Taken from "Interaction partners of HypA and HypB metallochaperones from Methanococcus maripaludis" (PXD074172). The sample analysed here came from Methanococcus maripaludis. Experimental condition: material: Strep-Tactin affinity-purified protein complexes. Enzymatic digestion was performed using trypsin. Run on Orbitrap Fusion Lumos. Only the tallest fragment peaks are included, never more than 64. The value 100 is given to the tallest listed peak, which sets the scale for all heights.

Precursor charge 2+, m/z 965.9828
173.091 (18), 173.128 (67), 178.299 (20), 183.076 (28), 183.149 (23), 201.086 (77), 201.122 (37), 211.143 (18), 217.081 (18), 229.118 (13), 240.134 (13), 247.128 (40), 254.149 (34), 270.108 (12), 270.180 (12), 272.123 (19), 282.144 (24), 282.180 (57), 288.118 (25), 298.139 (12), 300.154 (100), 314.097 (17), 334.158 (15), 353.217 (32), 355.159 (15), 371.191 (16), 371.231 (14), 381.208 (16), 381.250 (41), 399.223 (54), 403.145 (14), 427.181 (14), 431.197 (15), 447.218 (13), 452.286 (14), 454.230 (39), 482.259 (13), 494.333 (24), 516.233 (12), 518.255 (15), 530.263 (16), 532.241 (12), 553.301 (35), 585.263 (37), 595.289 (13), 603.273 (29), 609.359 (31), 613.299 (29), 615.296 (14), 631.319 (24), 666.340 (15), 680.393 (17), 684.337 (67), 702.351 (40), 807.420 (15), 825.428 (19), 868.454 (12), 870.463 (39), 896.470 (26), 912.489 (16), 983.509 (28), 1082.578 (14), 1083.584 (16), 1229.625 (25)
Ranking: {"EAVVMTAPIAVLDSEASLD": "99%"}
Modified residues: none | Molecular formula: C83H139N19O31S | Error: -4.9 ppm | Explained intensity: 68% | Bond coverage: 11 of 18 | Specificity: one end was not made by the enzyme | Order not fixed by the main ion series: E1-A2, P8-I9, L12-A16, L18-D19
Explained peaks: 173.09 (a2) | 173.13 (int(SL-CO)) | 183.08 (b2-H2O) | 183.15 (int(PI-CO)) | 201.09 (b2) | 201.12 (int(SL)) | 211.14 (int(PI)) | 217.08 (int(SE)) | 229.12 (y2-H2O) | 247.13 (y2) | 270.11 (int(SEA-H2O)) | 270.18 (int(AVV)) | 282.14 (b3-H2O) | 282.18 (int(API)) | 288.12 (int(SEA)) | 300.15 (b3) | 334.16 (y3) | 353.22 (int(APIA)) | 371.23 (a4) | 381.21 (b4-H2O) | 381.25 (int(PIAV)) | 399.22 (b4) | 403.15 (int(DSEA)) | 494.33 (int(PIAVL)) | 516.23 (y5-H2O) | 530.26 (b5) | 603.27 (y6-H2O) | 609.36 (int(PIAVLD)) | 613.30 (b6-H2O) | 631.32 (b6) | 684.34 (b7-H2O) | 702.35 (b7) | 912.49 (b9) | 983.51 (b10) | 1082.58 (b11) | 1083.58 (b11 isotope) | 1229.63 (y12)